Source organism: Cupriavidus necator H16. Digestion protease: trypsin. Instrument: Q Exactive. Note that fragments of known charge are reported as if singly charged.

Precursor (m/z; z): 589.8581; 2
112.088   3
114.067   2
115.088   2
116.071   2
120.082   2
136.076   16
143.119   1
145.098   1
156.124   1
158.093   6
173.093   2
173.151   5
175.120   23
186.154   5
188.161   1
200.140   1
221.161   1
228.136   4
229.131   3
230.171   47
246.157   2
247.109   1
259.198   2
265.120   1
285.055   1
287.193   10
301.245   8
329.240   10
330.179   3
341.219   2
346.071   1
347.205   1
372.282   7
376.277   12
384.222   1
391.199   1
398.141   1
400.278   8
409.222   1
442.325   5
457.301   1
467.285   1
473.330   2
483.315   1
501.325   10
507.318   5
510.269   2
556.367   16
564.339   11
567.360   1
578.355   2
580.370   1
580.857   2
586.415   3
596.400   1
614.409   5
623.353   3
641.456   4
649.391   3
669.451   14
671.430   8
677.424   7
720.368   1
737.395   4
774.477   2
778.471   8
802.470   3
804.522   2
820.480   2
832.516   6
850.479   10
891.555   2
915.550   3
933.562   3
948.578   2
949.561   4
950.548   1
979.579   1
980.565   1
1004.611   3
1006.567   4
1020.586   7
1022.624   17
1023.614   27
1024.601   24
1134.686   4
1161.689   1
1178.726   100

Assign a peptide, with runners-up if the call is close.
{"[TMT6plex]-VLNLYTAR": 0.99}

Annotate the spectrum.
y1	175.120
y2	246.157
y3	347.205
y4	510.269
y5	623.353
y6	737.395
y7	850.479
b1	329.240
b2	442.325
b3	556.367
b4	669.451
b5	832.516
b6	933.562
b7	1004.611
y1-NH3	158.093
y2-NH3	229.131
y3-NH3	330.179
y6-NH3	720.368
b6-H2O	915.550
a1	301.245
a4	641.456
a5	804.522
p-H2O++	580.857
LNL internal	341.219
NLY internal	391.199
imm. R-NH3	112.088
imm. Y	136.076
intact tag	230.171

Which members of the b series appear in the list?
b1, b2, b3, b4, b5, b6 and b7.

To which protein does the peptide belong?
ABC-type transporter, periplasmic component: FeTfamily (H16_A0759, Q0KDL4), residues 30 to 37.